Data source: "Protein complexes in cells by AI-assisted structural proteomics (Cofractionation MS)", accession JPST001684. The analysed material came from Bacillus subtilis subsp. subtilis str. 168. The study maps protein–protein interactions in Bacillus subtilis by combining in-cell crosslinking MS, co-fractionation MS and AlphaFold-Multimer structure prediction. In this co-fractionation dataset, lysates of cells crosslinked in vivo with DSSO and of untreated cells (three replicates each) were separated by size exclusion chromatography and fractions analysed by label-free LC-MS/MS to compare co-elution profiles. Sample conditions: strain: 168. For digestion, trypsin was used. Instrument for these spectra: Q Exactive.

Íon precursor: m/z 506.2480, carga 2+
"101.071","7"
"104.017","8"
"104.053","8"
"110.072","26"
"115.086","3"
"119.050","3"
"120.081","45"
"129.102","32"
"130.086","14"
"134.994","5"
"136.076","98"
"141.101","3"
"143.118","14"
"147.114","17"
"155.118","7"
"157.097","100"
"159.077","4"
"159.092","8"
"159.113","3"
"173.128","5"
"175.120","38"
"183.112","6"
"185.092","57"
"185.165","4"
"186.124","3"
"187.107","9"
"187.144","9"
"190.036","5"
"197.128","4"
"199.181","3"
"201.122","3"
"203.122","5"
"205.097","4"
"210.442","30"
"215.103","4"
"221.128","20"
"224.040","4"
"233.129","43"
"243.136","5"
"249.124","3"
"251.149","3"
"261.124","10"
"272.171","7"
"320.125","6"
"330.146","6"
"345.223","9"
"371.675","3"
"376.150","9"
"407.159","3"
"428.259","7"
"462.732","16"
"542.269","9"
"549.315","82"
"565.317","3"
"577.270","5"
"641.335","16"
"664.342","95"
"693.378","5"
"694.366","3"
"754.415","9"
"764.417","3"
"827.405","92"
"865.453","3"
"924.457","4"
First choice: SPYDGFAVR - almost certain
Mass error: -0.7 ppm
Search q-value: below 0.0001
Source protein: Molybdopterin molybdenumtransferase (moeA, O31703)
Protein's organism: Bacillus subtilis
Assigned peaks:
* 120.081 = imm. F
* 136.076 = imm. Y
* 157.097 = a2
* 175.120 = y1
* 185.092 = b2
* 205.097 = int GF
* 233.129 = int PY-CO
* 261.124 = int PY
* 320.125 = int DGF
* 330.146 = b3-H2O
* 345.223 = y3
* 376.150 = int PYD
* 462.732 = y8++
* 549.315 = y5
* 664.342 = y6
* 827.405 = y7
* 924.457 = y8